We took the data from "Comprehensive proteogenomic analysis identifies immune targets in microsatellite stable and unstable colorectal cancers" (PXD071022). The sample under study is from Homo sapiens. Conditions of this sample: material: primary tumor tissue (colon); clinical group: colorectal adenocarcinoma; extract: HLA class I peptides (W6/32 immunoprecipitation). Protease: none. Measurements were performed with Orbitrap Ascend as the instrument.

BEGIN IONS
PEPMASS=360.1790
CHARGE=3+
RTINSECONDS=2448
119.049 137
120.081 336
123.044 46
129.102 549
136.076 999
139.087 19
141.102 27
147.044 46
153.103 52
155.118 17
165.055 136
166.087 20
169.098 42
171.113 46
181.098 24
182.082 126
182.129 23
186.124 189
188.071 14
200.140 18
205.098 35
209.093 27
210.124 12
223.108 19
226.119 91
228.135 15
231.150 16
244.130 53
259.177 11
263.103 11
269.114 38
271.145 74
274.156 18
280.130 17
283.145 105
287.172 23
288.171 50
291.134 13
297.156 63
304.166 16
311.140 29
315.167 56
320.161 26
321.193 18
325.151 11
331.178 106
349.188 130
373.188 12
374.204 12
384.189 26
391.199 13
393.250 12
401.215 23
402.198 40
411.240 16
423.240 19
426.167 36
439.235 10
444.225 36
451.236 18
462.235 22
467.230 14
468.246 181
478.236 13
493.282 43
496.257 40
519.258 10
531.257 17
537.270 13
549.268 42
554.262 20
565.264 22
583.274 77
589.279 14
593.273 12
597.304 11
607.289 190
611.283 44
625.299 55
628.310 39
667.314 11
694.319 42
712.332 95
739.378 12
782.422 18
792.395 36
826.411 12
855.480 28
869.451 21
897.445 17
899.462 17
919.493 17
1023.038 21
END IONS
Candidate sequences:
1. GKYFDKASY | secure
PTMs: none | Explained intensity: 54% | Backbone bonds with an ion: 7 of 8 | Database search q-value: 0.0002 | From protein: Transketolase (TKT, P29401) | Location: 139-147 | Protein's organism: Homo sapiens
Assigned peaks: 120.081 [imm(F)]; 136.076 [imm(Y)]; 169.098 [b2-NH3]; 182.082 [y1]; 186.124 [b2]; 200.140 [internal-KA]; 244.130 [internal-DK]; 263.103 [internal-FD]; 269.114 [y2]; 283.145 [internal-YF-CO]; 287.172 [internal-KAS]; 311.140 [internal-YF]; 315.167 [internal-DKA]; 321.193 [a3]; 331.178 [b3-H2O]; 349.188 [b3]; 391.199 [internal-FDK]; 402.198 [internal-DKAS]; 426.167 [internal-YFD]; 439.235 [internal-KYF]; 462.235 [internal-FDKA]; 468.246 [y4]; 496.257 [b4]; 554.262 [internal-KYFD]; 565.264 [y5-H2O]; 583.274 [y5]; 593.273 [b5-H2O]; 611.283 [b5]; 712.332 [y6-H2O]; 739.378 [b6]; 869.451 [a8]; 897.445 [b8]